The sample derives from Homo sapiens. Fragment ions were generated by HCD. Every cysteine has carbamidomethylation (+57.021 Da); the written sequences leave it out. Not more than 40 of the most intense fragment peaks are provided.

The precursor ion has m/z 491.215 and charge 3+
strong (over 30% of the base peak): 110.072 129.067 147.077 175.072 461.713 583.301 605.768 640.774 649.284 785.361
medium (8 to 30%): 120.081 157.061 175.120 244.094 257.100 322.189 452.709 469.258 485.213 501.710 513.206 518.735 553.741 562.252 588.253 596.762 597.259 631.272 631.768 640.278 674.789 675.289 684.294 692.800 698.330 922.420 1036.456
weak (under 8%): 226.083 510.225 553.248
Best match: SSSSSNHSDNFFR
Assignment confidence: 99%
Also possible: none close
Chemical formula: C60H86N20O24
Organism: Homo sapiens
Stretches of unproven order: none
What each peak is: {"y1 +R": 175.120, "y2 +F": 322.189, "y3 +F": 469.258, "y4 +N": 583.301, "y5 +D": 698.330, "y6 +S": 785.361, "y7 +H": 922.420, "y7 2+": 461.713, "y8 +N": 1036.456, "y8 2+": 518.735, "y9 2+ +S": 562.252, "y10 2+ +S": 605.768, "y11 2+ +S": 649.284, "y12 2+ +S": 692.800, "b2 +SS": 175.072, "y7-H2O 2+": 452.709, "y8-NH3 2+": 510.225, "y9-H2O 2+": 553.248, "y9-NH3 2+": 553.741, "y10-H2O 2+": 596.762, "y10-NH3 2+": 597.259, "y11-H2O 2+": 640.278, "y11-NH3 2+": 640.774, "b2-H2O": 157.061, "b3-H2O": 244.094, "a2": 147.077, "prec-H2O 3+": 485.213, "immonium H": 110.072, "immonium F": 120.081}